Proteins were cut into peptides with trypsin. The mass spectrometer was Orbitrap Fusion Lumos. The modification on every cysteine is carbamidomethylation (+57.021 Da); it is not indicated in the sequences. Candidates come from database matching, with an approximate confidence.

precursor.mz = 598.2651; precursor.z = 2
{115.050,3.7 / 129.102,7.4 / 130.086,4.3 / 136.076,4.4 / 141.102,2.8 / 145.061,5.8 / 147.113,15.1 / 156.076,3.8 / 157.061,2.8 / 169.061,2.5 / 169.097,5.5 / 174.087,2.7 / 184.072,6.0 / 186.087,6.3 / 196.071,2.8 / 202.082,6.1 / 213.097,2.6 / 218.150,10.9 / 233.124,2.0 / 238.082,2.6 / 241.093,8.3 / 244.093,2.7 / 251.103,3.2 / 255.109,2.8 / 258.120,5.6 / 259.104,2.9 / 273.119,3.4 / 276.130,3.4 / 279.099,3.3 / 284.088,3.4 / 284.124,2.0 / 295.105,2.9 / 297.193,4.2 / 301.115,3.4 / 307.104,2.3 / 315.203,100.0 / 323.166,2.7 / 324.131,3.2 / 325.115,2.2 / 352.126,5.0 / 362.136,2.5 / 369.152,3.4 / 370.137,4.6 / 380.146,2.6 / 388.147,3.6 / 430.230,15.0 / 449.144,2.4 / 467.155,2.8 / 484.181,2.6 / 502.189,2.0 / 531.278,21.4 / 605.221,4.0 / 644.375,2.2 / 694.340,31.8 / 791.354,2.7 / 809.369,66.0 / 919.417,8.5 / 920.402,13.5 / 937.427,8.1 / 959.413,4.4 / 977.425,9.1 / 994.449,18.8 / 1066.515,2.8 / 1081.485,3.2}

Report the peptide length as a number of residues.
12 amino acid residues.

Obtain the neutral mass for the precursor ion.
Take the m/z, subtract 1.00728, multiply what remains by 2, and you get 1194.516 Da.

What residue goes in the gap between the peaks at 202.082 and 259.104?
The gap is 57.022, which matches glycine (G), residue mass 57.021.

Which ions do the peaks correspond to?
{"115.05": "b2", "129.10": "y1-H2O", "130.09": "y1-NH3", "136.08": "immonium Y", "141.10": "int PA-CO", "145.06": "int GS", "147.11": "y1", "169.10": "int PA", "174.09": "a3", "184.07": "b3-H2O", "186.09": "int GQ", "202.08": "b3", "218.15": "y2", "241.09": "b4-H2O", "244.09": "int QD", "251.10": "int DY-CO", "255.11": "int SGQ-H2O", "259.10": "b4", "273.12": "int SGQ", "279.10": "int DY", "284.12": "int DPA", "297.19": "y3-H2O", "301.12": "int GQD", "315.20": "y3", "362.14": "int DYT-H2O", "369.15": "b5-H2O", "370.14": "b5-NH3", "380.15": "int DYT", "388.15": "int SGQD", "430.23": "y4", "484.18": "b6-H2O", "502.19": "b6", "531.28": "y5", "694.34": "y6", "791.35": "y7-H2O", "809.37": "y7", "919.42": "y8-H2O", "920.40": "y8-NH3", "937.43": "y8", "977.43": "y9-NH3", "994.45": "y9", "1081.49": "y10"}

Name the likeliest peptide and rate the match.
GGSGQDYTDPAK
Chance of being right: 0.99
Alternative assignments: n/a

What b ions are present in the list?
b2, b3, b4 and b6.

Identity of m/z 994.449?
The ion observed at m/z 994.449 is y9. It represents the last 9 residues (GQDYTDPAK), charge 1+.